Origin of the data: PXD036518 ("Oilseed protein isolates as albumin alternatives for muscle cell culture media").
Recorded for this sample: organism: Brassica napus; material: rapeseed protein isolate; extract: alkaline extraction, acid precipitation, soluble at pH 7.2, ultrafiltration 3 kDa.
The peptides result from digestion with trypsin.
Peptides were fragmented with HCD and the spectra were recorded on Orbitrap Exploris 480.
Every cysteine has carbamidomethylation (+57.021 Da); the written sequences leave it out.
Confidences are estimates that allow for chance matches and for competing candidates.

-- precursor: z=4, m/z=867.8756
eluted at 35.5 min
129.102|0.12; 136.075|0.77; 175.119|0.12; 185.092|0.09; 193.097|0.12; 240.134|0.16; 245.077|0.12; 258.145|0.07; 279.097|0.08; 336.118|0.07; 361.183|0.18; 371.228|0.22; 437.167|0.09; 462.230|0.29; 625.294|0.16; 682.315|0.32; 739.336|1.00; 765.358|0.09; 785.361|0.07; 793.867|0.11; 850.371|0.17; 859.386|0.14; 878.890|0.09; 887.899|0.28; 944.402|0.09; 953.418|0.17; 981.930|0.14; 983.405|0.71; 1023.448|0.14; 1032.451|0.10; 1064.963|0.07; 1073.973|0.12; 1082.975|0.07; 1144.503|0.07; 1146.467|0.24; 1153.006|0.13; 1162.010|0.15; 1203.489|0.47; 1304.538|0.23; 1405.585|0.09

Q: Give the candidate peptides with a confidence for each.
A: EKLPGHHDQSGQSQGMGMGTTTGYDEGGYTGER, probability 98%

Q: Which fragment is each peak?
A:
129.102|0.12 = unknown; 136.075|0.77 = Y immonium; 175.119|0.12 = y1; 185.092|0.09 = unknown; 193.097|0.12 = unknown; 240.134|0.16 = b2-H2O; 245.077|0.12 = internal-DE; 258.145|0.07 = b2; 279.097|0.08 = internal-YD; 336.118|0.07 = internal-GYD; 361.183|0.18 = y3; 371.228|0.22 = b3; 437.167|0.09 = internal-TGYD; 462.230|0.29 = y4; 625.294|0.16 = y5; 682.315|0.32 = y6; 739.336|1.00 = y7; 765.358|0.09 = b14^2; 785.361|0.07 = b15-NH3^2; 793.867|0.11 = b15^2; 850.371|0.17 = y8-H2O; 859.386|0.14 = b16^2; 878.890|0.09 = b17-H2O^2; 887.899|0.28 = b17^2; 944.402|0.09 = unknown; 953.418|0.17 = b18^2; 981.930|0.14 = b19^2; 983.405|0.71 = y9; 1023.448|0.14 = b20-H2O^2; 1032.451|0.10 = b20^2; 1064.963|0.07 = unknown; 1073.973|0.12 = b21-H2O^2; 1082.975|0.07 = b21^2; 1144.503|0.07 = unknown; 1146.467|0.24 = y10; 1153.006|0.13 = b23-H2O^2; 1162.010|0.15 = b23^2; 1203.489|0.47 = y11; 1304.538|0.23 = y12; 1405.585|0.09 = y13